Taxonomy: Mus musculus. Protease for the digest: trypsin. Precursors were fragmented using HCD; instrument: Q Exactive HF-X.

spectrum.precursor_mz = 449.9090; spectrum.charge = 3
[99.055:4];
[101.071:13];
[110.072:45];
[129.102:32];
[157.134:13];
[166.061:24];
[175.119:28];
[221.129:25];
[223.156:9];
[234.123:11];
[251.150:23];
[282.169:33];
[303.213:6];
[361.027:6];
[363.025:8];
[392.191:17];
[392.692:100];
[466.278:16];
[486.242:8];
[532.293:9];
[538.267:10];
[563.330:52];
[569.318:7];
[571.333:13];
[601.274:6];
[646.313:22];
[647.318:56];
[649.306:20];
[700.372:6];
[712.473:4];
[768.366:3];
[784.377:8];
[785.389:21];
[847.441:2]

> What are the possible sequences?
{"ALRNNTDPYKR": "very high, 99%"}

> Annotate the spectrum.
* 157.134 = a2
* 175.119 = y1
* 282.169 = y4++
* 303.213 = y2
* 466.278 = y3
* 486.242 = int RNNT
* 563.330 = y4
* 569.318 = b5
* 768.366 = b7-NH3
* 785.389 = b7

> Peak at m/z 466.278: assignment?
Identity of m/z 466.278: y3 - the last 3 residues (YKR), charge 1+.